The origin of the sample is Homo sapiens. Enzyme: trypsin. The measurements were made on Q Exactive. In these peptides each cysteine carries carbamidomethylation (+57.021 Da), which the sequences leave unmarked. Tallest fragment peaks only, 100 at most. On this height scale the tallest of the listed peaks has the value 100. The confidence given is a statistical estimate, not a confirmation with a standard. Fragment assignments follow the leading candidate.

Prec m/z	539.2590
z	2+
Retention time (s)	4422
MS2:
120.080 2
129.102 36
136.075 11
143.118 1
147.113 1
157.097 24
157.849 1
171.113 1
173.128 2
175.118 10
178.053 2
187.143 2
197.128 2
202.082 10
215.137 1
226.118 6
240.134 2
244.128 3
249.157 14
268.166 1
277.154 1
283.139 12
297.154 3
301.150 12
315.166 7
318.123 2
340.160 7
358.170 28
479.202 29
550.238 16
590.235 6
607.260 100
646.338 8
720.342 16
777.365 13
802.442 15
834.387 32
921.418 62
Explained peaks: y1 +R 175.118, y4 +GSC 479.202, y5 +A 550.238, y6 +G 607.260, y7 +L 720.342, y8 +G 777.365, y9 +G 834.387, y10 +S 921.418, b1 +[+43.0058]-L 157.097, b2 +S 244.128, b3 +G 301.150, b4 +G 358.170, y2-NH3 318.123, y6-NH3 590.235, b2-H2O 226.118, b3-H2O 283.139, b4-H2O 340.160, a1 129.102, int. GL-CO 143.118, int. GL 171.113, int. SGG 202.082, int. SGGL 315.166
Putative IDs:
1. [+43.0058]-LSGGLGAGSCR [fairly confident]
Cleavages seen: 8 of 10
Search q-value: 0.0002
Species: Homo sapiens
Order not fixed by the main ion series: G8-C10